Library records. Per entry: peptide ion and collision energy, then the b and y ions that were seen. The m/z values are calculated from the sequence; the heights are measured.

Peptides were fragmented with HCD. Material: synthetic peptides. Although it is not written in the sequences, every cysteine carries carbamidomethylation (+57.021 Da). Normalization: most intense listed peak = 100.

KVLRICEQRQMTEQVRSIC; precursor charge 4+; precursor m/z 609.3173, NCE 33
```text
992.483|3 = y8+,
969.453|2 = y15++,
912.911|2 = y14++,
900.964|2 = b14++,
891.435|4 = y7+,
836.935|7 = b13++,
772.413|4 = b12++,
769.389|100 = y18+++,
768.375|8 = y12++,
762.393|12 = y6+,
752.740|5 = b18+++,
736.366|61 = y17+++,
721.890|2 = b11++,
715.046|10 = b17+++,
698.672|3 = y16+++,
686.035|6 = b16+++,
656.369|2 = b10++,
634.334|14 = y5+,
592.340|3 = b9++,
558.292|4 = b13+++,
535.266|10 = y4+,
515.278|2 = b12+++,
481.595|1 = b11+++,
292.133|3 = y2+,
228.171|2 = b2+,
179.048|72 = y1+
```

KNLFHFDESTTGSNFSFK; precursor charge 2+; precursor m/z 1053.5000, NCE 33
```text
1977.898|7 = y17+,
1863.855|8 = y16+,
1812.819|9 = b16+,
1750.771|25 = y15+,
1603.702|83 = y14+,
1578.718|22 = b14+,
1466.643|88 = y13+,
1464.675|12 = b13+,
1377.643|12 = b12+,
1320.622|34 = b11+,
1319.575|70 = y12+,
1219.574|11 = b10+,
1204.548|50 = y11+,
1118.526|16 = b9+,
1075.505|52 = y10+,
1031.495|37 = b8+,
988.473|31 = y9+,
932.431|17 = y16++,
906.913|20 = b16++,
902.452|48 = b7+,
887.426|36 = y8+,
875.889|15 = y15++,
863.397|23 = b15++,
802.355|42 = y14++,
789.863|26 = b14++,
787.425|58 = b6+,
786.378|58 = y7+,
732.841|11 = b13++,
729.357|27 = y6+,
689.325|14 = b12++,
660.815|10 = b11++,
642.325|35 = y5+,
640.357|100 = b5+,
528.282|45 = y4+,
503.298|53 = b4+,
381.213|96 = y3+,
356.229|31 = b3+,
294.181|93 = y2+,
243.145|21 = b2+,
147.113|63 = y1+
```

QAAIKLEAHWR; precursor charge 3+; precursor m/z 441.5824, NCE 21
```text
939.516|2 = y7+,
811.421|7 = y6+,
754.446|1 = b7+,
698.337|11 = y5+,
597.841|35 = y10++,
569.294|17 = y4+,
562.322|100 = y9++,
526.804|18 = y8++,
498.257|15 = y3+,
481.775|2 = b9++,
470.262|44 = y7++,
406.214|21 = y6++,
384.224|2 = b4+,
361.198|15 = y2+,
349.672|5 = y5++,
285.151|36 = y4++,
271.140|4 = b3+,
249.632|14 = y3++,
200.103|14 = b2+,
175.119|4 = y1+
```

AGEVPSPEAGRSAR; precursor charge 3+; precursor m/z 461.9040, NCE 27
```text
843.443|1 = y8+,
656.834|4 = y13++,
628.323|2 = y12++,
563.802|9 = y11++,
514.268|100 = y10++,
465.741|3 = y9++,
454.230|1 = b5+,
422.225|4 = y8++,
357.177|4 = b4+,
309.178|1 = y6++,
258.108|17 = b3+,
175.119|1 = y1+,
129.066|5 = b2+
```

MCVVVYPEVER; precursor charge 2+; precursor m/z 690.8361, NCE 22
```text
1249.625|3 = y10+,
1089.594|61 = y9+,
990.525|80 = y8+,
891.457|85 = y7+,
792.389|100 = y6+,
752.347|12 = b6+,
629.325|53 = y5+,
625.316|9 = y10++,
589.284|32 = b5+,
490.215|52 = b4+,
391.147|77 = b3+,
292.078|69 = b2+,
175.119|5 = y1+
```

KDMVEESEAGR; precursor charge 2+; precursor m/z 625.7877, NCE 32
```text
1122.473|88 = y10+,
1007.446|67 = y9+,
948.398|3 = b8+,
876.406|51 = y8+,
777.337|100 = y7+,
648.295|35 = y6+,
603.281|7 = b5+,
519.252|28 = y5+,
474.238|9 = b4+,
432.220|6 = y4+,
375.170|16 = b3+,
303.178|16 = y3+,
244.129|22 = b2+,
232.140|4 = y2+,
175.119|13 = y1+
```

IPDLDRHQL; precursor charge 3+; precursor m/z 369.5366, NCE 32
```text
896.458|100 = y7+,
781.432|67 = y6+,
668.347|53 = y5+,
553.320|26 = y4+,
497.259|30 = y8++,
448.733|16 = y7++,
397.219|16 = y3+,
391.219|8 = y6++,
334.677|5 = y5++,
326.171|16 = b3+,
260.160|5 = y2+,
132.102|11 = y1+
```

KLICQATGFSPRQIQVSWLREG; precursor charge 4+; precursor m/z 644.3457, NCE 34
```text
1019.534|10 = b9+,
930.989|28 = y16++,
880.466|58 = y15++,
872.466|22 = b8+,
864.964|37 = b15++,
851.955|18 = y14++,
846.447|57 = y7+,
800.935|36 = b14++,
778.421|45 = y13++,
747.378|100 = y6+,
744.393|25 = b13++,
734.905|40 = y12++,
714.397|13 = b6+,
680.364|8 = b12++,
660.346|66 = y5+,
644.674|41 = y17+++,
643.360|23 = b5+,
639.012|8 = b17+++,
515.301|12 = b4+,
474.267|52 = y4+,
355.270|9 = b3+,
242.186|14 = b2+
```

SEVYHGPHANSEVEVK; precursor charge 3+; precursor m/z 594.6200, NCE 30
```text
1166.580|12 = y11+,
875.447|24 = y8+,
804.410|20 = y7+,
783.389|100 = y14++,
768.839|43 = b14++,
733.855|75 = y13++,
704.318|29 = b13++,
690.367|12 = y6+,
654.784|27 = b12++,
652.323|66 = y12++,
616.273|9 = b5+,
583.794|54 = y11++,
546.747|11 = b10++,
506.757|9 = y9++,
489.725|8 = b9++,
454.206|26 = b8++,
375.224|9 = y3+,
316.150|27 = b3+,
246.181|56 = y2+,
217.082|91 = b2+,
147.113|50 = y1+
```

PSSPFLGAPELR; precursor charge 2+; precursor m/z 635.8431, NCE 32
```text
1173.626|20 = y11+,
1086.594|20 = y10+,
999.562|59 = y9+,
902.509|31 = y8+,
755.441|55 = y7+,
642.357|100 = y6+,
629.329|12 = b6+,
587.317|6 = y11++,
585.336|18 = y5+,
543.801|12 = y10++,
516.245|9 = b5+,
514.298|29 = y4+,
500.285|33 = y9++,
451.758|4 = y8++,
417.246|4 = y3+,
369.177|4 = b4+,
288.203|33 = y2+,
272.124|30 = b3+,
185.092|44 = b2+,
175.119|60 = y1+
```

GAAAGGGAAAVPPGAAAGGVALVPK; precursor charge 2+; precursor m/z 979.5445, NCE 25
```text
1445.848|3 = y17+,
1374.810|6 = y16+,
1303.773|9 = y15+,
1204.705|100 = y14+,
1107.652|3 = y13+,
1010.599|2 = y12+,
851.437|1 = b12+,
811.504|1 = y9+,
754.384|56 = b11+,
740.466|1 = y8+,
655.316|30 = b10+,
602.856|6 = y14++,
584.279|14 = b9+,
527.355|1 = y5+,
513.242|9 = b8+,
456.318|1 = y4+,
442.204|3 = b7+,
385.183|6 = b6+,
343.234|2 = y3+,
328.162|1 = b5+,
271.140|1 = b4+,
244.166|11 = y2+,
200.103|2 = b3+,
147.113|1 = y1+
```

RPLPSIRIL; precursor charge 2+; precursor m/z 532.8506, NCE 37
```text
908.593|100 = y8+,
811.540|16 = y7+,
698.456|68 = y6+,
664.414|27 = b6+,
601.403|6 = y5+,
551.330|34 = b5+,
514.371|4 = y4+,
467.303|10 = b8++,
464.298|1 = b4+,
454.800|2 = y8++,
410.761|60 = b7++,
401.287|3 = y3+,
367.245|21 = b3+,
349.732|12 = y6++,
276.169|1 = b5++,
254.161|8 = b2+,
245.186|10 = y2+,
132.102|9 = y1+
```

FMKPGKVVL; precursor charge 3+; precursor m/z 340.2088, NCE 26
```text
788.449|5 = b7+,
689.380|6 = b6+,
612.408|100 = y6+,
515.355|5 = y5+,
458.334|2 = y4+,
444.262|4 = b8++,
436.275|11 = y8++,
407.211|1 = b3+,
394.728|8 = b7++,
370.755|13 = y7++,
345.194|3 = b6++,
306.708|15 = y6++,
279.116|5 = b2+,
231.170|4 = y2+,
132.102|31 = y1+
```